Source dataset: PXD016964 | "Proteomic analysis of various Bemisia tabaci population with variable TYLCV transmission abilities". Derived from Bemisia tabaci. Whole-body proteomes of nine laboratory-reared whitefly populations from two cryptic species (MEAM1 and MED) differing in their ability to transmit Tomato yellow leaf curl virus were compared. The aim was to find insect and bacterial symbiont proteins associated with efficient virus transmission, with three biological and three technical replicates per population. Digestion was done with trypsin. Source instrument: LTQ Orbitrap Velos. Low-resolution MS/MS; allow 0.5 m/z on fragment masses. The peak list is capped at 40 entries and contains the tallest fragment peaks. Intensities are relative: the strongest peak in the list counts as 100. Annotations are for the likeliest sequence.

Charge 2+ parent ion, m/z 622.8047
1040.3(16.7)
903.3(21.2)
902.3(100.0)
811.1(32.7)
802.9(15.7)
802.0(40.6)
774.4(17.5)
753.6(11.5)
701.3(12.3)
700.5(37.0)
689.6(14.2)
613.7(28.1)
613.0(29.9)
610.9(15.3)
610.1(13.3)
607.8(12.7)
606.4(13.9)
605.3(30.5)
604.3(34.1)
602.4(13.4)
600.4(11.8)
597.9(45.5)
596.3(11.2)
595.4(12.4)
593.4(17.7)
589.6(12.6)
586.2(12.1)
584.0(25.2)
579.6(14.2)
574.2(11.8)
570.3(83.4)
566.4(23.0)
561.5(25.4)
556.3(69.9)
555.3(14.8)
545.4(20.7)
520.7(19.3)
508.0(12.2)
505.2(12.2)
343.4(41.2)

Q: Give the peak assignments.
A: 902.3 is y8+, 343.4 is b3+ +NDL, 555.3 is b5+ +PD, 1040.3 is b9+, 570.3 is b10++ +V, 613.7 is prec-H2O++, 903.3 is y8+ iso1

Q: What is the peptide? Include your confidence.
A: NDLPDDLKEVS
Probability: 0.95
Next best: n/a

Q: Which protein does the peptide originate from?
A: Small EDRK-rich factor-like N-terminal domain-containing protein (BEMITA_LOCUS10593, A0A9P0AI22), residues 68 to 78.

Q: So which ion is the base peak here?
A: Peak at m/z 902.3, assigned y8+: the last 8 residues (PDDLKEVS), charge 1+.